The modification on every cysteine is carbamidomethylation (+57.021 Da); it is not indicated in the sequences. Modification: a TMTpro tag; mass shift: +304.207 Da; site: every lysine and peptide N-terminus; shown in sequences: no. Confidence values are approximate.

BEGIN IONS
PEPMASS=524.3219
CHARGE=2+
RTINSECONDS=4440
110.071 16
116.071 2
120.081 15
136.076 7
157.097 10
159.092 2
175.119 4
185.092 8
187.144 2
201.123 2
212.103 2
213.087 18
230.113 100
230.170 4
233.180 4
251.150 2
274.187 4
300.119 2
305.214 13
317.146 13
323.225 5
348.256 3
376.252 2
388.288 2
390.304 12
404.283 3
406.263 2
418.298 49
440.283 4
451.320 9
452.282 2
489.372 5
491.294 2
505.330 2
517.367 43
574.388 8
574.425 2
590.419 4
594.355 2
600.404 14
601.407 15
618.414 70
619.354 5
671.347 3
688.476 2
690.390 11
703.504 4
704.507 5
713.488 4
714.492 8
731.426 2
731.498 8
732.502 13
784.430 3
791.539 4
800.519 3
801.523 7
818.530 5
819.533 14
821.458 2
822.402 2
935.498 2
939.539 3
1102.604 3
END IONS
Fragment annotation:
- y2, 230.113
- y3, 317.146
- b1, 418.298
- b2, 517.367
- b3, 618.414
- b4, 731.498
- b5, 818.530
- y2-H2O, 212.103
- y2-NH3, 213.087
- y3-NH3, 300.119
- b3-H2O, 600.404
- b4-H2O, 713.488
- b5-H2O, 800.519
- a1, 390.304
- a2, 489.372
- a3, 590.419
- a4, 703.504
- int. SP-CO, 157.097
- int. SP, 185.092
- int. VT, 201.123
- whole tag, 305.214
Peptide: LVTISPN
Match probability: 95%
Molecular formula: C41[13C]7H83N9[15N]2O14
Monoisotopic mass: 1046.6297 Da
Precursor error: -0.4 ppm
Bonds covered: 5 of 6
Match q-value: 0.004
Protein's organism: Rattus norvegicus
Neutral mass: 1046.629 Da
Cleavage: one end was not made by the enzyme

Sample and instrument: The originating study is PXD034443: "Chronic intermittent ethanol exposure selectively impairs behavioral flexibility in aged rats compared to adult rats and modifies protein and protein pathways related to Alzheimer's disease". The sample under study is from Rattus norvegicus. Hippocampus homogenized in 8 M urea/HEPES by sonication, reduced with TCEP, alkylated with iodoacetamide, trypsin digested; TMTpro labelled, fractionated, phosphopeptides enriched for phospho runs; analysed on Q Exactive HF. The sample: material: hippocampus; time: aged (70 weeks old at start); tmt mix: ethanol gavage and water gavage rats; fraction: 10. Peptides were generated by digestion with trypsin. Mass spectrometer used: Q Exactive HF.